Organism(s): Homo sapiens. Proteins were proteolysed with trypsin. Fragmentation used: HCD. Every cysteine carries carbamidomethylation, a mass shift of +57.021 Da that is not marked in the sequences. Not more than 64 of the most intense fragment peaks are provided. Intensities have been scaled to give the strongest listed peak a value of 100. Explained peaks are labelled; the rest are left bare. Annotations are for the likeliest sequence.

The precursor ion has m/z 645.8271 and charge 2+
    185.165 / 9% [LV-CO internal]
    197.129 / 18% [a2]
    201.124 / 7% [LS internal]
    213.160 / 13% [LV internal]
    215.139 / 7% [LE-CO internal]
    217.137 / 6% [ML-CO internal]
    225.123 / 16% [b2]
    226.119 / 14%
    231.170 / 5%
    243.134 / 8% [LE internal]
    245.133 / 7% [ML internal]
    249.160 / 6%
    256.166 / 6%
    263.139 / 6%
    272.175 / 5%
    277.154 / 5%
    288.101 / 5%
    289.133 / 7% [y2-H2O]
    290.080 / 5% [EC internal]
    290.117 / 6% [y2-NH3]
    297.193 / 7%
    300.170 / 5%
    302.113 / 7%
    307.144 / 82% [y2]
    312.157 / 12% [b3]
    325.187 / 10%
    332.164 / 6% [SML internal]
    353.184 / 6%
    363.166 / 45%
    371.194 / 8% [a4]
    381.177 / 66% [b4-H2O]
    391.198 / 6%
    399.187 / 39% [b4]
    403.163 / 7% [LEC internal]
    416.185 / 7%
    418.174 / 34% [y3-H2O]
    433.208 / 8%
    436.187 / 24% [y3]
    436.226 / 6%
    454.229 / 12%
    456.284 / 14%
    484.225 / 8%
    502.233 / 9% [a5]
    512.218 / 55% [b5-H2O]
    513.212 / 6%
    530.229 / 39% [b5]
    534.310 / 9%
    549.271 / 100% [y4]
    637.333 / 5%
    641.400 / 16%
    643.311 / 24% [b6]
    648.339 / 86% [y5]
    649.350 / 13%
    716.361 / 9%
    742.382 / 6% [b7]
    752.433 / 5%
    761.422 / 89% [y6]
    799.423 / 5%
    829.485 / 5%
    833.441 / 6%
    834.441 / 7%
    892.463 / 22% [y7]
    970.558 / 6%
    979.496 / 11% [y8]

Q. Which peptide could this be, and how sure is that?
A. [-17.0265]-QLSSMLVLECK, 0.99

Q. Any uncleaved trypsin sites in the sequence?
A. It has none.

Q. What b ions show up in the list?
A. b2, b3, b4, b5, b6 and b7.

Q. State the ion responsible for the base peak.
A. m/z 549.271 = y4; the last 4 residues (LECK), charge 1+.

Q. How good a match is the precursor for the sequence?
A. Error +2.9 ppm vs. calculated m/z 645.8252.